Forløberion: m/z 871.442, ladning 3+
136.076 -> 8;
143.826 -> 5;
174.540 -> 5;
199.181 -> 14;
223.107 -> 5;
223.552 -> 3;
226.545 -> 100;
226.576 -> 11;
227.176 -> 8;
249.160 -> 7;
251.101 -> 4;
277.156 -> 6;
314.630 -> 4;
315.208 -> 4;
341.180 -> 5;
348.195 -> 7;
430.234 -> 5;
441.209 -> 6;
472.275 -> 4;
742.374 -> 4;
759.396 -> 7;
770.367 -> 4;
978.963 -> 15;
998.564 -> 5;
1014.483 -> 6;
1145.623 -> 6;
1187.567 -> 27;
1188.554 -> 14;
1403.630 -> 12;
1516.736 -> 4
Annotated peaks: y10 1187.567; y12 1403.630; y13 1516.736; y18²⁺ 978.963; y19²⁺ 1014.483; b2 227.176; b5 472.275; y6-H2O 742.374; a2 199.181; int(PAGSQ) 441.209; imm(Y) 136.076
ID: LLSASLAPAGSQISEPGSWGHEYVR (prob. 90%)
Formula: C116H178N32O37; Bonds covered: 7 of 24

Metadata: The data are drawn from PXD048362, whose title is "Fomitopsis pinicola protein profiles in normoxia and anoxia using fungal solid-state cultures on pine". Species of origin: Fomitopsis pinicola. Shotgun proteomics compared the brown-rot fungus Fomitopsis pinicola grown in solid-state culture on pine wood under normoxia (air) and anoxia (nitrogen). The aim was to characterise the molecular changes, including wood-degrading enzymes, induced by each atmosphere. The digest was prepared with trypsin. Measurements were performed with Orbitrap Exploris 480 as the instrument.